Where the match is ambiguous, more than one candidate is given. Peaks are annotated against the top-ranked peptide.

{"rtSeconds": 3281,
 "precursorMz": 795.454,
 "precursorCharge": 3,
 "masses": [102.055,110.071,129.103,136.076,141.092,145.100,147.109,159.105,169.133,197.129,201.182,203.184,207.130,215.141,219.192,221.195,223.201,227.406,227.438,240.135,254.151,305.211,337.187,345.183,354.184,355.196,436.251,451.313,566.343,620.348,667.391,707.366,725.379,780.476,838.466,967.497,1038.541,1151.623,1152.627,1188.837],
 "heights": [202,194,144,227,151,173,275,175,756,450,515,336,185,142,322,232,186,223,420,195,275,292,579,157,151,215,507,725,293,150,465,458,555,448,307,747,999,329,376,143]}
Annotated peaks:
* 451.313 = y1
* 566.343 = y2
* 667.391 = y3
* 780.476 = y4
* 436.251 = b1
* 725.379 = b4
* 838.466 = b5
* 967.497 = b6
* 1038.541 = b7
* 1151.623 = b8
* 707.366 = b4-H2O
* 169.133 = int. PV-CO
* 197.129 = int. PV
* 254.151 = int. PVG
* 355.196 = int. PVGT
* 102.055 = imm(E)
* 305.211 = cleaved tag
* 1152.627 = b8 iso1
Leading candidate: [iTRAQ8plex]-MTTSLEALPVGTVLTDK[iTRAQ8plex]
Confidence: confident
Calculated mass: 2383.3494 Da | Explained intensity: 61% | Observed mass: 2383.340 Da | Order not shown by the fragments: T2-S4, P9-V13

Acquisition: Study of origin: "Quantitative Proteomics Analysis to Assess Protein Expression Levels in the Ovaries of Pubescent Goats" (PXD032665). Sample source (organism): Capra hircus. Sample conditions: strain: Anhui white goat; material: ovary; itraq mix: prepubertal and pubertal ovaries. Enzyme: trypsin. The instrument used was Q Exactive HF.